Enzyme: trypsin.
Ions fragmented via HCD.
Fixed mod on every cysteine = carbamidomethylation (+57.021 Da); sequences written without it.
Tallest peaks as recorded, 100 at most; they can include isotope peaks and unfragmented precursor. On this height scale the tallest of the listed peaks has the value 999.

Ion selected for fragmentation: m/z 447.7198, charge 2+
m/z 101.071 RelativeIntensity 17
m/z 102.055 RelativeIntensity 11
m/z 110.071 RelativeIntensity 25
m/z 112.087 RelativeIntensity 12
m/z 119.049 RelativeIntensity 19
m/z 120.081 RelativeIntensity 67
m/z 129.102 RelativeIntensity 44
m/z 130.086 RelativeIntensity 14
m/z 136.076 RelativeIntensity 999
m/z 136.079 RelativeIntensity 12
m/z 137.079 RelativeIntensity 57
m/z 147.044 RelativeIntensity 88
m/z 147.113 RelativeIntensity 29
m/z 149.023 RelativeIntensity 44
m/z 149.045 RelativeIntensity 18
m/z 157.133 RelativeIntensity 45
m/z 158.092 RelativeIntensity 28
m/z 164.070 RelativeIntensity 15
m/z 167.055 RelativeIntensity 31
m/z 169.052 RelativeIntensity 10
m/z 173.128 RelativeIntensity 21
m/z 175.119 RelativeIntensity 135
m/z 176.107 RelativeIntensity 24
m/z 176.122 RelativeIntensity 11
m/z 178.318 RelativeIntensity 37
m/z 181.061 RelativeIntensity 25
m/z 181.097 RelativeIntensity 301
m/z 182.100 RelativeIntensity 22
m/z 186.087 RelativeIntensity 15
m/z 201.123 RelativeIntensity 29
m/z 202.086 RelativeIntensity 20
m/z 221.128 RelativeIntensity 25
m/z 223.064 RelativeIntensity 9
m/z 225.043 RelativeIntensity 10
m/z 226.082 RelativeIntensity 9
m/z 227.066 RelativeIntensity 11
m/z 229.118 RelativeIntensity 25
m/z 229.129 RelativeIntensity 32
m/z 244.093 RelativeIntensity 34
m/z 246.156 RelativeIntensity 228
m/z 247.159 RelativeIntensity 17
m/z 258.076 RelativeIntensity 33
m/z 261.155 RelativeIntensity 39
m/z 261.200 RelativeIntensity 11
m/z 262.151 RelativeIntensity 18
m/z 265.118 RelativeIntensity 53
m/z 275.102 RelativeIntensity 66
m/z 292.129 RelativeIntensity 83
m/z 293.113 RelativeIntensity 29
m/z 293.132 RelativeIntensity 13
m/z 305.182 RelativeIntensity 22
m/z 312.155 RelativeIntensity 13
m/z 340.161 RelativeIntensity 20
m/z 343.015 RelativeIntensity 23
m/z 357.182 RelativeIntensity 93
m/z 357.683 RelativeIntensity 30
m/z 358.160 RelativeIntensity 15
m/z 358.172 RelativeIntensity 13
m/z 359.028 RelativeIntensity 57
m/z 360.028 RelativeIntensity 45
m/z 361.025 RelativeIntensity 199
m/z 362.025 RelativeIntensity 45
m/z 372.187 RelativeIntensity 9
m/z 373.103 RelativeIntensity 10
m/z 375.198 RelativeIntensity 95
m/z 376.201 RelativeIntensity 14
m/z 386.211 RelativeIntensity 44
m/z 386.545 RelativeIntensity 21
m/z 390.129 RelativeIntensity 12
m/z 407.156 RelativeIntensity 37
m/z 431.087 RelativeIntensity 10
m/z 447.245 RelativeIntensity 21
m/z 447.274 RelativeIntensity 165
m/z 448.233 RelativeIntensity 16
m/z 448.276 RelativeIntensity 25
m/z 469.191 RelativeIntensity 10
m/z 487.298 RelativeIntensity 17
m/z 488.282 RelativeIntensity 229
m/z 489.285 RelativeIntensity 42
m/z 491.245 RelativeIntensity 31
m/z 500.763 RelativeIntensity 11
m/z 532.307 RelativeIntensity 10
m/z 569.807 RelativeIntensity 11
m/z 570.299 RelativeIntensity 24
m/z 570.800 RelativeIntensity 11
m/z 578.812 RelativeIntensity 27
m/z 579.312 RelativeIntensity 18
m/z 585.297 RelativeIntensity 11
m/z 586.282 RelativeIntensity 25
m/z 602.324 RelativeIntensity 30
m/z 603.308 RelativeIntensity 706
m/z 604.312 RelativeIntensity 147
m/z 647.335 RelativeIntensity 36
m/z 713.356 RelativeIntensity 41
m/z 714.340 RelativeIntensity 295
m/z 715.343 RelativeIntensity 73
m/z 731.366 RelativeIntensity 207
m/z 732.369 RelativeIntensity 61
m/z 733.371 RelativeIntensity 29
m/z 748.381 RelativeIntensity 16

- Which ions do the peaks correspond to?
  101.071 immonium Q; 102.055 immonium E; 112.087 immonium R-NH3; 136.076 immonium Y; 137.079 immonium Y 13C; 158.092 y1-NH3+; 175.119 y1+; 176.122 y1+ 13C; 201.123 internal DI-CO; 229.118 internal DI; 229.129 y2-NH3+; 244.093 internal QD; 246.156 y2+; 247.159 y2+ 13C; 275.102 b2-NH3+; 292.129 b2+; 293.132 b2+ 13C; 358.160 internal DIE; 358.172 y3-NH3+; 375.198 y3+; 376.201 y3+ 13C; 390.129 b3-NH3+; 407.156 b3+; 488.282 y4+; 489.285 y4+ 13C; 585.297 y5-H2O+; 586.282 y5-NH3+; 603.308 y5+; 604.312 y5+ 13C; 713.356 y6-H2O+; 714.340 y6-NH3+; 715.343 y6-NH3+ 13C; 731.366 y6+; 732.369 y6+ 13C; 733.371 y6+ 13C2

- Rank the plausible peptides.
  * YQDIEAR [99%]

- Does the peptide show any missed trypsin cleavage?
  None.

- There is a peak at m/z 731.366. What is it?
  The ion y6+ accounts for m/z 731.366: the last 6 residues (QDIEAR), charge 1+.